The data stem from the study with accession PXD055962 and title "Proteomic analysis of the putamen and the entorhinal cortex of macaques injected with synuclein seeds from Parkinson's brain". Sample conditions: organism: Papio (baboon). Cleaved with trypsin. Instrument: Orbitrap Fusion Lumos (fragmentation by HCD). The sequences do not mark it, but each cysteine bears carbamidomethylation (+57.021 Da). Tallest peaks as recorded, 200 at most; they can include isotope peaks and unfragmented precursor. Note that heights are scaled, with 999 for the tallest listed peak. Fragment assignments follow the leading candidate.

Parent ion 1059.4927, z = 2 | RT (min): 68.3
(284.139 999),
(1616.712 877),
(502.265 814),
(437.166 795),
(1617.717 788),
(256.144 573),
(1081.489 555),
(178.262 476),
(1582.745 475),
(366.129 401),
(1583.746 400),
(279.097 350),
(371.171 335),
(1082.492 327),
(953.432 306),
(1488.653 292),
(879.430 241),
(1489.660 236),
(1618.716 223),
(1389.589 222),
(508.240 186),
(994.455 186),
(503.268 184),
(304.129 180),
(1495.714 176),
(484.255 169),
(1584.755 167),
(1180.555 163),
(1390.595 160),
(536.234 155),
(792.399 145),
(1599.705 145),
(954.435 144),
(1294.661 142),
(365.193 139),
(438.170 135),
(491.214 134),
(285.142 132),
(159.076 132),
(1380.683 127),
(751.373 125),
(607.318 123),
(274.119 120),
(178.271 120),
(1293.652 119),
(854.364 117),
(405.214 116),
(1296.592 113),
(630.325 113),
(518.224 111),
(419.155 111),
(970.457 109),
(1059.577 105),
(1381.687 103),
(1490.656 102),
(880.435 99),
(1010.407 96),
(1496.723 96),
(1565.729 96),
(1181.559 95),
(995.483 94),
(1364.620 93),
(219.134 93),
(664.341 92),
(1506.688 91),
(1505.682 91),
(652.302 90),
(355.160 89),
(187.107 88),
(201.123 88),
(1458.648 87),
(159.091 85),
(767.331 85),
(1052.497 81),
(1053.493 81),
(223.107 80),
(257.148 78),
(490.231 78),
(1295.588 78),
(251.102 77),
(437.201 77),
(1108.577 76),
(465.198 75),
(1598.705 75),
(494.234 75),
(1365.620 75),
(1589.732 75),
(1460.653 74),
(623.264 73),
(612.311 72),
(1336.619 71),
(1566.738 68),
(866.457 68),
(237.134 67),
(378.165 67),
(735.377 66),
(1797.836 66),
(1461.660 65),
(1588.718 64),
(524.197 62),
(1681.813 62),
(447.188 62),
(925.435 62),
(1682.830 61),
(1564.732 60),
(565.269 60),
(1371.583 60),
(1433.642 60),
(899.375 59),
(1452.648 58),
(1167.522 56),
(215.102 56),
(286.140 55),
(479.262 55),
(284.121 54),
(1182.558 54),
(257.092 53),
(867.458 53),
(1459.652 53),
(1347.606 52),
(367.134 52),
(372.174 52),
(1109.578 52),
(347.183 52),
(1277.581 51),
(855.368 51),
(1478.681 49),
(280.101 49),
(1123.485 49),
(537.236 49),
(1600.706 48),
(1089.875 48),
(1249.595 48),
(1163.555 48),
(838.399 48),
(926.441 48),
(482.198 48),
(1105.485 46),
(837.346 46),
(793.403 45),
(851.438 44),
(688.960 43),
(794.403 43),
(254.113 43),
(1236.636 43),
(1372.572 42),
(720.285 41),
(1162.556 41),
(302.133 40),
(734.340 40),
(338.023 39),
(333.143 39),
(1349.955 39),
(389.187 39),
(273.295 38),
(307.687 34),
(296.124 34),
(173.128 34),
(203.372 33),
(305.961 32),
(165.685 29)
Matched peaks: 159.076: b2 | 159.091: W immonium | 187.107: int VS | 201.123: y2-H2O | 215.102: int DV | 219.134: y2 | 223.107: int SY-CO | 237.134: int HV | 251.102: int SY | 256.144: int PW-CO | 257.148: int PW-CO iso1 | 274.119: int WS | 279.097: int YD | 280.101: int YD iso1 | 284.121: int DVS-H2O | 284.139: int PW | 285.142: int PW iso1 | 302.133: int DVS | 304.129: b3-H2O | 365.193: int HVQ | 366.129: int SYD | 367.134: int SYD iso1 | 371.171: int PWS | 372.174: int PWS iso1 | 378.165: int YDV | 405.214: y3 | 419.155: b4-H2O | 437.166: b4 | 438.170: b4 iso1 | 465.198: int SYDV | 479.262: int LEHV | 484.255: y4-H2O | 494.234: int EHVQ | 502.265: y4 | 503.268: y4 iso1 | 508.240: a5 | 518.224: b5-H2O | 536.234: b5 | 537.236: b5 iso1 | 612.311: y5-H2O | 623.264: b6 | 630.325: y5 | 720.285: b7-H2O | 866.457: y7 | 867.458: y7 iso1 | 995.483: y8 | 1010.407: b10 | 1105.485: b11-H2O | 1108.577: y9 | 1109.578: y9 iso1 | 1123.485: b11 | 1236.636: y10 | 1293.652: y11 | 1294.661: y11 iso1 | 1371.583: b13-H2O | 1380.683: y12 | 1381.687: y12 iso1 | 1389.589: b13 | 1390.595: b13 iso1 | 1460.653: a14 | 1461.660: a14 iso1 | 1478.681: y13-NH3 | 1488.653: b14 | 1489.660: b14 iso1 | 1490.656: b14 iso2 | 1495.714: y13 | 1496.723: y13 iso1 | 1564.732: y14-H2O | 1565.729: y14-NH3 | 1566.738: y14-NH3 iso1 | 1582.745: y14 | 1583.746: y14 iso1 | 1584.755: y14 iso2 | 1588.718: a15 | 1589.732: a15 iso1 | 1598.705: b15-H2O | 1599.705: b15-NH3 | 1600.706: b15-NH3 iso1 | 1616.712: b15 | 1617.717: b15 iso1 | 1618.716: b15 iso2 | 1681.813: y15 | 1682.830: y15 iso1
Peptide call: ASYDVSDSGQLEHVQPWSI
Estimated probability: 99%
PTMs: none
Molecular formula: C93H136N24O33
Precursor error: +0.3 ppm
Share of listed intensity explained: 67%
Protein match: ATP-dependent 6-phosphofructokinase (PFKP, A0A8I5N1Y0)
Stretches of unproven order: A1-S2, Y3-D4, S18-I19